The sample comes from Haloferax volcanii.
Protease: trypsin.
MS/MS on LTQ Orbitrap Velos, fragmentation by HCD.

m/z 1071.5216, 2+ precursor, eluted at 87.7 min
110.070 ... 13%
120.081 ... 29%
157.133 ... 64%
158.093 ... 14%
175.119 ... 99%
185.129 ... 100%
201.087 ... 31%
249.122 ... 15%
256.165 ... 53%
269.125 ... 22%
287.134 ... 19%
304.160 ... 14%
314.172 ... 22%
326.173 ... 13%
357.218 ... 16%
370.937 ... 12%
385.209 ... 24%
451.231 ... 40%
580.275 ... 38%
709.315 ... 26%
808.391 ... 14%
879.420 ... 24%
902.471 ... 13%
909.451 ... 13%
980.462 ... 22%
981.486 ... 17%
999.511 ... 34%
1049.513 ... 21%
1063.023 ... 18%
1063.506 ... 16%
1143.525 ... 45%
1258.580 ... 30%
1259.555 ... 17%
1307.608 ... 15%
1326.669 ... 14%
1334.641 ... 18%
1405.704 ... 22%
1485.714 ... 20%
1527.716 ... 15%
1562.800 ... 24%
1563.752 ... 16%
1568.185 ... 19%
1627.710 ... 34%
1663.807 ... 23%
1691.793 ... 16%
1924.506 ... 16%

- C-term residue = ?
  R (arginine).

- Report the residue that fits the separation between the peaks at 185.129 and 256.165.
  The interval measures 71.036 and matches alanine (A), residue mass 71.037.

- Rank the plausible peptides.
  ALAELTERDYATVEEFER, probability 99%

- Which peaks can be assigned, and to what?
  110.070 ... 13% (?)
120.081 ... 29% (imm(F))
157.133 ... 64% (a(2))
158.093 ... 14% (y(1)-17)
175.119 ... 99% (y(1))
185.129 ... 100% (b(2))
201.087 ... 31% (int AE)
249.122 ... 15% (?)
256.165 ... 53% (b(3))
269.125 ... 22% (?)
287.134 ... 19% (y(2)-17)
304.160 ... 14% (y(2))
314.172 ... 22% (int LAE)
326.173 ... 13% (?)
357.218 ... 16% (?)
370.937 ... 12% (?)
385.209 ... 24% (b(4))
451.231 ... 40% (y(3))
580.275 ... 38% (y(4))
709.315 ... 26% (y(5))
808.391 ... 14% (y(6))
879.420 ... 24% (y(14)(2+))
902.471 ... 13% (?)
909.451 ... 13% (?)
980.462 ... 22% (y(8))
981.486 ... 17% (b(9)-18)
999.511 ... 34% (b(9))
1049.513 ... 21% (?)
1063.023 ... 18% (precursor-17(2+))
1063.506 ... 16% (?)
1143.525 ... 45% (y(9))
1258.580 ... 30% (y(10))
1259.555 ... 17% (?)
1307.608 ... 15% (?)
1326.669 ... 14% (?)
1334.641 ... 18% (b(12))
1405.704 ... 22% (?)
1485.714 ... 20% (?)
1527.716 ... 15% (?)
1562.800 ... 24% (b(14))
1563.752 ... 16% (?)
1568.185 ... 19% (?)
1627.710 ... 34% (y(13)-17)
1663.807 ... 23% (?)
1691.793 ... 16% (b(15))
1924.506 ... 16% (?)

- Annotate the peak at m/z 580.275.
  mz=580.275; ion=y(4); description=the last 4 residues (EFER), charge 1+

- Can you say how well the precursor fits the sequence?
  Computed m/z 1071.5211, giving +0.5 ppm error.

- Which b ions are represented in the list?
  b2, b3, b4, b9, b12, b14 and b15.

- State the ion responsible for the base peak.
  m/z 185.129 represents b(2), namely the first 2 residues (AL), charge 1+.